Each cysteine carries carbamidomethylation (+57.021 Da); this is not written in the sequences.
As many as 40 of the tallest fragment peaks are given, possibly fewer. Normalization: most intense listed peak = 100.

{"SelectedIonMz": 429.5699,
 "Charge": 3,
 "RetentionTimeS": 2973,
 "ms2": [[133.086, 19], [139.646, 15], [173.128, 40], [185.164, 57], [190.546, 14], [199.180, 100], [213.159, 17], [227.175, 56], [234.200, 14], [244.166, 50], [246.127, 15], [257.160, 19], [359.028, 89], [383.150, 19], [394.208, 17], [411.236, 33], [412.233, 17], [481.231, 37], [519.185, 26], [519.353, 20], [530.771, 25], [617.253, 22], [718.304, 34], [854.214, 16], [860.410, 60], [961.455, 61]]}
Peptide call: ILVTSFNHMPK
Assignment confidence: strong
Mods: none; Elemental formula: C59H95N15O15S; Theoretical neutral mass: 1285.6853 Da; Mass error: +2.0 ppm; Bond coverage: 4 of 10; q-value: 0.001; From protein: Slit homolog 3 protein (Slit3, Q9WVB4); Residues: 196-206; Taxon: Mus musculus
Peak identities: 199.180 = a2, 961.455 = y8, 860.410 = y7, 185.164 = internal LV-CO, 227.175 = b2, 244.166 = y2, 481.231 = y8²⁺, 530.771 = y9²⁺, 383.150 = internal NHM, 213.159 = internal LV

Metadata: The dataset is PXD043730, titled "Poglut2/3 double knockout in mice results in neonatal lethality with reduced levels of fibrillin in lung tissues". Organism(s): Mus musculus. Peptides were produced with trypsin as the protease. Fragment spectra were generated by HCD and measured on Q Exactive.